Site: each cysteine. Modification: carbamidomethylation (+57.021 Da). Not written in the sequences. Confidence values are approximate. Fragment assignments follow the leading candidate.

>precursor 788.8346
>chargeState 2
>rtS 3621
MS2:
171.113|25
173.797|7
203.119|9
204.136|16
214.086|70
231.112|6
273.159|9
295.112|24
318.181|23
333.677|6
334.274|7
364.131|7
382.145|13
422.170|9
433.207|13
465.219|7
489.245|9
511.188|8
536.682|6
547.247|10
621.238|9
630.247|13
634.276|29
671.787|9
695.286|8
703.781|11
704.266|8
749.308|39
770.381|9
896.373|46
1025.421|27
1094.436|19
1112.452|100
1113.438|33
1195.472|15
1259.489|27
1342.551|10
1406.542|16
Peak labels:
y2 +GK: 204.136
y4 +ND: 433.207
y5 +N: 547.247
y6 +S: 634.276
y7 +D: 749.308
y8 +F: 896.373
y9 +E: 1025.421
y10 +S: 1112.452
y11 +M[+15.9949]: 1259.489
y11++: 630.247
y12 +F: 1406.542
y12++: 703.781
b2 +AV: 171.113
b3 +F: 318.181
b4 +M[+15.9949]: 465.219
y10-H2O: 1094.436
y11-H2O++: 621.238
y12-CH4SO: 1342.551
y12-CH4SO++: 671.787
internal FM[+15.9949]: 295.112
internal FM[+15.9949]S-H2O: 364.131
internal FM[+15.9949]S: 382.145
internal FM[+15.9949]SE: 511.188
Peptide: AVFM[+15.9949]SEFDSNNDGK (99%)
PTMs: oxidation on M4; Calculated monoisotopic mass: 1575.6511 Da; Intensity explained: 70%; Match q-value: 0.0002; From protein: EF-hand domain-containing protein (RvY_12712-1, A0A1D1VQV6); Location: 95-108; Organism: Ramazzottius varieornatus; Measured neutral mass: 1575.655 Da

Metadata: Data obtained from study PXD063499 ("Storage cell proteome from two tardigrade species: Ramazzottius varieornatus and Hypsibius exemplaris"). The study covers Ramazzottius varieornatus and Hypsibius exemplaris. Conditions of this sample: material: storage cells; treatment: starved 48 h. Protease: trypsin. Recorded with HCD fragmentation (instrument: Orbitrap Exploris 480).